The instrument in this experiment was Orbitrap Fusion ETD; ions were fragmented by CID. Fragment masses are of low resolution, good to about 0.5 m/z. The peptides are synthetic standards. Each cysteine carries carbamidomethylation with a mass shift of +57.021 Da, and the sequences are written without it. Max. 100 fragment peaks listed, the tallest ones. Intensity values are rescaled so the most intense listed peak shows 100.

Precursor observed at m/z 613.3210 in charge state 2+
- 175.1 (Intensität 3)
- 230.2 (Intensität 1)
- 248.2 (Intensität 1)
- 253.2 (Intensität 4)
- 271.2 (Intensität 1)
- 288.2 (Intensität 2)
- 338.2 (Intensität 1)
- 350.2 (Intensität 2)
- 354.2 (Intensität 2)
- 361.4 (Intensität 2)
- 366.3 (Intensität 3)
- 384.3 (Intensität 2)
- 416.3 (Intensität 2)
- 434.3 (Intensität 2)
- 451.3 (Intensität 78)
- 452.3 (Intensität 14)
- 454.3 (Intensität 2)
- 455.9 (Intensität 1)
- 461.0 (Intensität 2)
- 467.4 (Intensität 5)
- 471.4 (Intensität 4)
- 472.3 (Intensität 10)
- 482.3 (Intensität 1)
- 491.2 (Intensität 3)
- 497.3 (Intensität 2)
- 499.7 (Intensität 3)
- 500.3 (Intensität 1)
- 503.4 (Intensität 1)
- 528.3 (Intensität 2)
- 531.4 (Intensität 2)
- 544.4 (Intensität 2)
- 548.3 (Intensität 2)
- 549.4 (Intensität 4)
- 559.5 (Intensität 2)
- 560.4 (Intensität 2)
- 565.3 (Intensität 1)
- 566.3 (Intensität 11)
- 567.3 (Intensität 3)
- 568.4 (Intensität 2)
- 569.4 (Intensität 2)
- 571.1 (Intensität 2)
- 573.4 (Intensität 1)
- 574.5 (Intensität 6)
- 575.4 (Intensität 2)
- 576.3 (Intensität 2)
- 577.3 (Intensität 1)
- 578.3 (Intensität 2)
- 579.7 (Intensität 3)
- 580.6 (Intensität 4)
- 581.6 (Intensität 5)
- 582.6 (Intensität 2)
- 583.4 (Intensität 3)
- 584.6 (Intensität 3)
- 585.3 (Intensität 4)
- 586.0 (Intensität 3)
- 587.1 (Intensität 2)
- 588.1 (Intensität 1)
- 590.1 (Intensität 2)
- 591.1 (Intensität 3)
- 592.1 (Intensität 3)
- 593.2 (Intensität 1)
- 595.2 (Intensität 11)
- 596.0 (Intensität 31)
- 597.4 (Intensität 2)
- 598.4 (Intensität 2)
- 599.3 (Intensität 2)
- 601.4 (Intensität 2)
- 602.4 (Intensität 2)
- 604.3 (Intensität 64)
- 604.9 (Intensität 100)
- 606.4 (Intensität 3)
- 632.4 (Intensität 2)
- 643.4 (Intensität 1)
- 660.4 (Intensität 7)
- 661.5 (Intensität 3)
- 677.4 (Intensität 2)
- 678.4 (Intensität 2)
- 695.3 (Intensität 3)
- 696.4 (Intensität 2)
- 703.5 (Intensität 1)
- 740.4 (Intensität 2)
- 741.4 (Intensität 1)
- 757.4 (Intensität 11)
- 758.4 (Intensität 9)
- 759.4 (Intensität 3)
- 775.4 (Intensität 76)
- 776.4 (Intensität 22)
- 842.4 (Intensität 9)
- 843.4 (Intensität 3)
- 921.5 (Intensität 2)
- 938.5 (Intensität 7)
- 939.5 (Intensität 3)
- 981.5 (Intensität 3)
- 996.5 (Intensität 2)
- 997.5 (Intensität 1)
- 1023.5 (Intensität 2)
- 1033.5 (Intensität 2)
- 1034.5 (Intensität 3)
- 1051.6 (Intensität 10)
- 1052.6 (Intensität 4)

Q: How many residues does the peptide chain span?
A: Length: 9 residues.

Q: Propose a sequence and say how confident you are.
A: QVRFEDYLR
Conf.: secure
Also possible: none in contention

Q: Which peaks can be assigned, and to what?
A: y(1) at 175.1, b(3)-H2O at 366.3, y(3)-NH3 at 434.3, y(3) at 451.3, y(3) isotope at 452.3, y(4) at 566.3, y(4) isotope at 567.3, parent-H2O(2+) at 604.3, b(5) at 660.4, b(5) isotope at 661.5, y(5) at 695.3, y(5) isotope at 696.4, b(6)-H2O at 757.4, b(6) at 775.4, b(6) isotope at 776.4, y(6) at 842.4, y(6) isotope at 843.4, b(7)-NH3 at 921.5, b(7) at 938.5, b(7) isotope at 939.5, y(7)-NH3 at 981.5, b(8)-H2O at 1033.5, b(8)-NH3 at 1034.5, b(8) at 1051.6, b(8) isotope at 1052.6